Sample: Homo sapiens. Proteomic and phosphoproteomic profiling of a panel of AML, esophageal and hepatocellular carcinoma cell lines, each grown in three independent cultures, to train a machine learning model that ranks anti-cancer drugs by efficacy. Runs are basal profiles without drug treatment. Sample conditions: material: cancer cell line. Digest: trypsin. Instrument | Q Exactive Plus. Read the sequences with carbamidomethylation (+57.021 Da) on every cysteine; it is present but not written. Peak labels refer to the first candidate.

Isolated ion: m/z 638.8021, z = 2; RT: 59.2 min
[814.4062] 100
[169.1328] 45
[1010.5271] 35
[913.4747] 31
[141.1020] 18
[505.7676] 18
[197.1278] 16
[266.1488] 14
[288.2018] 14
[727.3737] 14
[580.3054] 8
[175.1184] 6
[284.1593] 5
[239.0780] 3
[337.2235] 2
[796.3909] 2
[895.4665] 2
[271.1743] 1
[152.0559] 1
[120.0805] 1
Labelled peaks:
120.0805: immonium F
169.1328: internal VP-CO
175.1184: y1
197.1278: internal VP
239.0780: a2
266.1488: b3-H3PO4
271.1743: y2-NH3
284.1593: internal PVS
288.2018: y2
505.7676: y8^2
580.3054: y4
727.3737: y5
796.3909: y6-H2O
814.4062: y6
895.4665: y7-H2O
913.4747: y7
1010.5271: y8
First choice: S[Phospho]VPVSFYEIR (high)
Modified residues: phosphorylation on S1; Chemical formula: C56H86N13O19P; Intensity explained: 94%; Backbone bonds with an ion: 7 of 9; From protein: Rho guanine nucleotide exchange factor 18 (ARHGEF18, Q6ZSZ5); Position in protein: 155-164; Order not fixed by the main ion series: S1-V2, Y7-E8